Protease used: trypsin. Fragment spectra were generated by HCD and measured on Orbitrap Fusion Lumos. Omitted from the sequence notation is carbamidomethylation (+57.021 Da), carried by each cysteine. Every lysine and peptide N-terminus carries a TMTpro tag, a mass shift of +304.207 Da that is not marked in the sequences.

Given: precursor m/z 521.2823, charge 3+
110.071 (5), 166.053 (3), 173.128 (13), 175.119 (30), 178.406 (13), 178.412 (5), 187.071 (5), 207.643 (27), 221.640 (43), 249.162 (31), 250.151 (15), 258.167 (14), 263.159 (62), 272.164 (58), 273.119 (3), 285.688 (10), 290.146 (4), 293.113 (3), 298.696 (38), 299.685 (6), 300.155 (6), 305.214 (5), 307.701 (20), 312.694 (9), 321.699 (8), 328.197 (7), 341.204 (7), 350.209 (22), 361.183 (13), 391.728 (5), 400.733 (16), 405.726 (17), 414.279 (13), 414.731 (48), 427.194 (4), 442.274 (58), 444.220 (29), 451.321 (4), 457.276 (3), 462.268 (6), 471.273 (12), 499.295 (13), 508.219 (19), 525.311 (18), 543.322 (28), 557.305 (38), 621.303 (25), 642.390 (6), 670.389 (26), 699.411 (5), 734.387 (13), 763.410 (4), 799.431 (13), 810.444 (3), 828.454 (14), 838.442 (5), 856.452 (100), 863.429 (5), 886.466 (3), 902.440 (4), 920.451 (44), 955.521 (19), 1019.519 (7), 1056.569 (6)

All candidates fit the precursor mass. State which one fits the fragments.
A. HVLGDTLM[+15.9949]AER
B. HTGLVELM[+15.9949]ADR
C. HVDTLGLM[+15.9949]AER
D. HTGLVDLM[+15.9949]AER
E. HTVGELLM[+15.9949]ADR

E, sequence HTVGELLM[+15.9949]ADR.

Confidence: 0.99
Fragment ions: 110.071 imm(H), 175.119 y1, 187.071 internal-GE, 221.640 b1 2+, 263.159 b2-H2O 2+, 272.164 b2 2+, 273.119 y2-NH3, 290.146 y2, 300.155 internal-GEL, 305.214 whole tag, 312.694 b3-H2O 2+, 321.699 b3 2+, 341.204 b4-H2O 2+, 350.209 b4 2+, 361.183 y3, 405.726 b5-H2O 2+, 414.279 a1, 414.731 b5 2+, 442.274 b1, 444.220 y4-CH4SO, 462.268 b6-H2O 2+, 471.273 b6 2+, 508.219 y4, 525.311 b2-H2O, 543.322 b2, 557.305 y5-CH4SO, 621.303 y5, 642.390 b3, 670.389 y6-CH4SO, 699.411 b4, 734.387 y6, 799.431 y7-CH4SO, 810.444 b5-H2O, 828.454 b5, 856.452 y8-CH4SO, 863.429 y7, 902.440 y8-H2O, 920.451 y8, 955.521 y9-CH4SO, 1019.519 y9, 1056.569 y10-CH4SO